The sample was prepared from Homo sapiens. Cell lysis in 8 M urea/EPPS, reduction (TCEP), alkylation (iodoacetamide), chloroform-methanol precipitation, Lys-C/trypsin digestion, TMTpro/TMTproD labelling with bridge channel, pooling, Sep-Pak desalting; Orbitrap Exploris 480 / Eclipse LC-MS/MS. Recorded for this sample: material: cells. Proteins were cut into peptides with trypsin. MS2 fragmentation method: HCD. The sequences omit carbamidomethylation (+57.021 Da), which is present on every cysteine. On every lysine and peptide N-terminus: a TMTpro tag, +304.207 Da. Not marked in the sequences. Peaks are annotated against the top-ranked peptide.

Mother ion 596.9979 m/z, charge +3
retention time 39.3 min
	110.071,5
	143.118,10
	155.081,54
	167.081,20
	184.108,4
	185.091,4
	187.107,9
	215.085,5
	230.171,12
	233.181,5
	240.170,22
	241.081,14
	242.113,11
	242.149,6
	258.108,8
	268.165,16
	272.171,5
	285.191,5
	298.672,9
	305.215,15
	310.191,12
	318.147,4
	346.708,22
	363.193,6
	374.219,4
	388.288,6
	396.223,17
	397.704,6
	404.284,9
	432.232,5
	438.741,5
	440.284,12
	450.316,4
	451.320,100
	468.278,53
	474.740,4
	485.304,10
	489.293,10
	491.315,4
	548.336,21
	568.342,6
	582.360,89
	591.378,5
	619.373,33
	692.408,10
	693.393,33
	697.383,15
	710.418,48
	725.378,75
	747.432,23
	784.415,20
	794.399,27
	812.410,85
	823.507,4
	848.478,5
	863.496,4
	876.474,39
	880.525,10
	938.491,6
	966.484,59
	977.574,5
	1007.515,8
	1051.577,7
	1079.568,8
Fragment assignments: 451.320 y1, 582.360 y2, 812.410 b4, 725.378 b3, 966.484 b6, 155.081 internal PG, 468.278 b1, 710.418 y3, 693.393 y3-NH3, 794.399 b4-H2O, 167.081 internal SP-H2O, 784.415 a4, 396.223 internal PGIQ, 268.165 internal PGI, 305.215 cleaved tag, 697.383 a3, 440.284 a1, 242.113 internal SPG, 692.408 y3-H2O, 489.293 y6++, 880.525 y5, 258.108 internal QE, 1079.568 b7, 1051.577 a7, 242.149 internal IQ, 938.491 a6, 568.342 a2, 977.574 y6, 185.091 internal SP, 863.496 y5-NH3, 823.507 y4
Possible identities: {"YQESPGIQMK": "99%"}
Modified residues: only the fixed ones; Formula: C67[13C]14H131N15[15N]4O23S; Calculated mass: 1787.9737 Da; Backbone bonds with an ion: 8 of 9; Source protein: Probable ATP-dependent RNA helicase DDX20 (DDX20, Q9UHI6); Residues: 711-720; Neutral mass: 1787.972 Da